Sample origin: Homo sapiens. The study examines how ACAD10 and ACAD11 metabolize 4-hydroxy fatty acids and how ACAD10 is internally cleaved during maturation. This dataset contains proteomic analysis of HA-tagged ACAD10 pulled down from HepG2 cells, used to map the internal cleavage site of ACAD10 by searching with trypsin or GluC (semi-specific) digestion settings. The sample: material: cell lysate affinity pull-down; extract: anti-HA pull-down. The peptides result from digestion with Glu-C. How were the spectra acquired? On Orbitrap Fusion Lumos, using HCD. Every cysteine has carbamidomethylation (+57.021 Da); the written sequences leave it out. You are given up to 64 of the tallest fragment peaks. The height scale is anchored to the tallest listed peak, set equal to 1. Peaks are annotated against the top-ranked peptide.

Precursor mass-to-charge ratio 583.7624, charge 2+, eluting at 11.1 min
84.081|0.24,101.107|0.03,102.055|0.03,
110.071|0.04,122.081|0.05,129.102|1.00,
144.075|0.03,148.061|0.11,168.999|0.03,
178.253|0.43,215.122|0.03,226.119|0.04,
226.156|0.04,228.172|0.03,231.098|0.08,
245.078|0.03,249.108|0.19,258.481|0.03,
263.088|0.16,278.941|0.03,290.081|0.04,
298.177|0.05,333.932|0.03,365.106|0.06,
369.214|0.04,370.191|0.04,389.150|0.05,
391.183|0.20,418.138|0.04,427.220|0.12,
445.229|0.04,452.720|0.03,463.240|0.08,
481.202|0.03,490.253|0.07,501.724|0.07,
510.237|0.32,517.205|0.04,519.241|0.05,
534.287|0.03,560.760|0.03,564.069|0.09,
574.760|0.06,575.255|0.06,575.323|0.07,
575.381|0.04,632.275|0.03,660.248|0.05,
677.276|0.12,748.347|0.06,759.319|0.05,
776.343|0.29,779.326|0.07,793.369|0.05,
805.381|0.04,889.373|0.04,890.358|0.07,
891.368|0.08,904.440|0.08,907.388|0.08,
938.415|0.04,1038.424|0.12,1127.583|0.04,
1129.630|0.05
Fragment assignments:
- y1, 148.061
- y2, 263.088
- y3, 391.183
- y4, 490.253
- y6, 779.326
- y7, 907.388
- y8, 1038.424
- b5, 677.276
- b6, 776.343
- b7, 904.440
- b7^2, 452.720
- b8^2, 510.237
- y2-H2O, 245.078
- y7-H2O, 889.373
- y7-NH3, 890.358
- b3-H2O, 370.191
- b5-NH3, 660.248
- b6-NH3, 759.319
- b8-NH3^2, 501.724
- a1, 101.107
- a6, 748.347
- prec-H2O^2, 574.760
- prec-NH3^2, 575.255
- int. CEV, 389.150
- int. QCE, 418.138
- int. QCEV, 517.205
- imm K-NH3, 84.081
- imm E, 102.055
What it could be:
1. KMQCEVKDE	0.99
Chemical formula: C46H79N13O18S2 | Theoretical neutral mass: 1165.5107 Da | Intensity explained: 45% | Cleavages seen: 7 of 8 | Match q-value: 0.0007 | Precursor neutral mass: 1165.510 Da